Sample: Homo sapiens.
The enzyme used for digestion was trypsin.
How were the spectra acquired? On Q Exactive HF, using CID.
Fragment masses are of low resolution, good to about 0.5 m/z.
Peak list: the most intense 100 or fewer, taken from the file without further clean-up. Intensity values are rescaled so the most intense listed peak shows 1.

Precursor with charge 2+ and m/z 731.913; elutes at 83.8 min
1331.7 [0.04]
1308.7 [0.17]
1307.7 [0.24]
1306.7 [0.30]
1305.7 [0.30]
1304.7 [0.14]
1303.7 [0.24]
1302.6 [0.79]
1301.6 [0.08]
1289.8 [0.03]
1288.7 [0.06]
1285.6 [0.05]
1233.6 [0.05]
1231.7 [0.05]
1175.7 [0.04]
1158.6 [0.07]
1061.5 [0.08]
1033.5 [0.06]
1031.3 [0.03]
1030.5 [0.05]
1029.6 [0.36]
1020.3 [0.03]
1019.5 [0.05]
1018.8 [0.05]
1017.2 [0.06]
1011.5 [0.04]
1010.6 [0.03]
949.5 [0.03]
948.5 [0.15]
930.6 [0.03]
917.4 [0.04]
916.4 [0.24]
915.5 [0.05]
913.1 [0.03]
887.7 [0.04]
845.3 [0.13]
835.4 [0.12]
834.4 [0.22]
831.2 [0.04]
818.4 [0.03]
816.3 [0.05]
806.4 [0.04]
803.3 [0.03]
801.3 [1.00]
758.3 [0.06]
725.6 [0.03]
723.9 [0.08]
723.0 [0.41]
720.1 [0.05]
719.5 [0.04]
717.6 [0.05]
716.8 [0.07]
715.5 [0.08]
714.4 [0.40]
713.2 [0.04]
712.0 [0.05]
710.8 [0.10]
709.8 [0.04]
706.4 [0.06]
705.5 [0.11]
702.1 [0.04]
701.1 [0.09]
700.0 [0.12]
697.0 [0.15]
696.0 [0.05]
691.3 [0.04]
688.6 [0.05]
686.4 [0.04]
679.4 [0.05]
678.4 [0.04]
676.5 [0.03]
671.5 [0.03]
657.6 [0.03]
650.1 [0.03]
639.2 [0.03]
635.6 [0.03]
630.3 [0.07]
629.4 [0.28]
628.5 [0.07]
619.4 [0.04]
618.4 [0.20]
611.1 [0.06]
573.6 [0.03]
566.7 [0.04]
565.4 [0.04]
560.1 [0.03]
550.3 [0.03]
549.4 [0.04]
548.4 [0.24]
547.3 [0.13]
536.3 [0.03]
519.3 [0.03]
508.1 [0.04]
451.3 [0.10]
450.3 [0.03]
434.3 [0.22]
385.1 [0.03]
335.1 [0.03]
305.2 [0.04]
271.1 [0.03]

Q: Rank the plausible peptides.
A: (tmtpro)-ELASENINLR
Assignment confidence: very high
Could also be: n/a

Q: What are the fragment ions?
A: 629.4 y5 | 845.3 y7 | 916.4 y8 | 1029.6 y9 | 434.3 b1 | 547.3 b2 | 618.4 b3 | 705.5 b4 | 834.4 b5 | 948.5 b6 | 1061.5 b7 | 1175.7 b8 | 1288.7 b9 | 271.1 y2-NH3 | 1011.5 y9-H2O | 1158.6 b8-NH3 | 519.3 a2 | 1033.5 a7 | 723.0 prec-H2O++ | 619.4 b3 13C | 630.3 y5 13C | 706.4 b4 13C | 835.4 b5 13C | 917.4 y8 13C | 949.5 b6 13C | 1030.5 y9 13C | 1289.8 b9 13C

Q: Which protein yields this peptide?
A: Pleckstrin homology-like domain family B member 2 (PHLDB2, Q86SQ0), residues 228 to 237.

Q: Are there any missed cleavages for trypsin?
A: Missed cleavages: none.